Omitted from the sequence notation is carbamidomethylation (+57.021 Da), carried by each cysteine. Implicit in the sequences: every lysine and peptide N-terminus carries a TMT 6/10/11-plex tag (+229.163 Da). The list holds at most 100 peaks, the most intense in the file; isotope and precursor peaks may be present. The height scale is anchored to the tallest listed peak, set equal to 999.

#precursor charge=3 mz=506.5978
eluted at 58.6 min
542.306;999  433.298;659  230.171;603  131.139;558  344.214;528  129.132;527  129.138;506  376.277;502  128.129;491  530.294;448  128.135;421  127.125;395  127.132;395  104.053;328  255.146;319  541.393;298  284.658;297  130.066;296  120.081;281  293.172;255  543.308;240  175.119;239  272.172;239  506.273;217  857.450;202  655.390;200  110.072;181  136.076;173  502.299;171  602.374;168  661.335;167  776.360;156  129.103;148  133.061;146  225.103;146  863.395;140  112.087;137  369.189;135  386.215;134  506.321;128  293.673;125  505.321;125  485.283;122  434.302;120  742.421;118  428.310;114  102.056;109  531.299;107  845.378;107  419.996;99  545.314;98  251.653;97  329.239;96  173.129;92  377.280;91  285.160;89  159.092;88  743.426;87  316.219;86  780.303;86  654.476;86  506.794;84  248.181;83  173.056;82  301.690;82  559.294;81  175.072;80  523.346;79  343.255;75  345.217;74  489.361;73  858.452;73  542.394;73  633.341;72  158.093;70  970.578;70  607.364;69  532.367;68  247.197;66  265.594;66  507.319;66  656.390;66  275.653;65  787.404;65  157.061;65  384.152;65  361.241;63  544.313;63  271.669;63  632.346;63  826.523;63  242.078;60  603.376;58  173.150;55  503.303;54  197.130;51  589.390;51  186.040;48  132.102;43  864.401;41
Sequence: NWMN[Deamidated]SLGVNPR (0.99)
Modified residues: deamidation on N4 | Formula: C63[13C]4H105N18[15N]O19S | Error: +3.7 ppm | Backbone bonds with an ion: 10 of 10 | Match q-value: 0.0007 | Protein match: Lymphocyte cytosolic protein 1 (L-plastin) (LCP1, A0A669DPK6) | Protein's organism: Oreochromis niloticus | Observed mass: 1516.772 Da
Peaks accounted for:
| m/z | ion |
|---|---|
| 104.053 | imm M |
| 112.087 | imm R-NH3 |
| 127.125 | reporter |
| 127.132 | reporter |
| 128.129 | reporter |
| 128.135 | reporter |
| 129.132 | reporter |
| 129.138 | reporter |
| 131.139 | reporter |
| 158.093 | y1-NH3 |
| 159.092 | imm W |
| 175.119 | y1 |
| 230.171 | whole tag |
| 255.146 | y2-NH3 |
| 272.172 | y2 |
| 316.219 | a1 |
| 344.214 | b1 |
| 345.217 | b1 M+1 |
| 369.189 | y3-NH3 |
| 386.215 | y3 |
| 485.283 | y4 |
| 502.299 | a2 |
| 503.303 | a2 M+1 |
| 530.294 | b2 |
| 531.299 | b2 M+1 |
| 542.306 | y5 |
| 543.308 | y5 M+1 |
| 544.313 | y5 M+2 |
| 633.341 | a3 |
| 655.390 | y6 |
| 656.390 | y6 M+1 |
| 661.335 | b3 |
| 742.421 | y7 |
| 743.426 | y7 M+1 |
| 776.360 | b4 |
| 845.378 | b5-H2O |
| 857.450 | y8 |
| 858.452 | y8 M+1 |
| 863.395 | b5 |
| 864.401 | b5 M+1 |

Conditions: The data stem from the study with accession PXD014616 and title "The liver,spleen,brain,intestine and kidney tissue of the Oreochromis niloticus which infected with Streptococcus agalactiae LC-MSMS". organism=Oreochromis niloticus niloticus. Protease used: trypsin. Acquisition: HCD on Q Exactive.